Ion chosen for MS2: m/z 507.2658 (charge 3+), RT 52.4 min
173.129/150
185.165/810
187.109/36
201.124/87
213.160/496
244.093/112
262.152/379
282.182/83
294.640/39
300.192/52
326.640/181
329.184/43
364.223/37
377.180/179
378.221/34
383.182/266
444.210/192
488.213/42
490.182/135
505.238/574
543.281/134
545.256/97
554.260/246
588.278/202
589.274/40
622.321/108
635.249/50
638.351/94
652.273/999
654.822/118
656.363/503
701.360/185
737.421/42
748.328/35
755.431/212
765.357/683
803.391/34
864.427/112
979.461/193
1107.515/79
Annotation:
y2 +SR 262.152
y3 +D 377.180
y4 +Q 505.238
y5 +M(+15.99) 652.273
y5(2+) 326.640
y6 +L 765.357
y6(2+) 383.182
y7 +V 864.427
y8 +D 979.461
y9 +Q 1107.515
y9(2+) 554.260
b2 +IV 213.160
b3 +S 300.192
b6 +LQD 656.363
b7 +V 755.431
y4-17 488.213
y5-64 588.278
y5-17 635.249
y5-64(2+) 294.640
y6-64 701.360
y6-17 748.328
y9-18(2+) 545.256
b3-18 282.182
b6-18 638.351
b7-18 737.421
a2 185.165
SL-28 internal 173.129
VS internal 187.109
SL internal 201.124
QD internal 244.093
SLQ internal 329.184
SLQD internal 444.210
Candidates, best first:
* IVSLQDVLM(+15.99)QDSR (confidence 0.99)
Formula: C63H110N18O23S; Calculated mass: 1518.7712 Da; Mass error: +2.9 ppm; Matched intensity: 92%; Backbone bonds with an ion: 10 of 12; Neutral mass: 1518.776 Da; Order not shown by the fragments: I1-V2, S12-R13

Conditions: The sample was prepared from Homo sapiens. Fragmentation: HCD.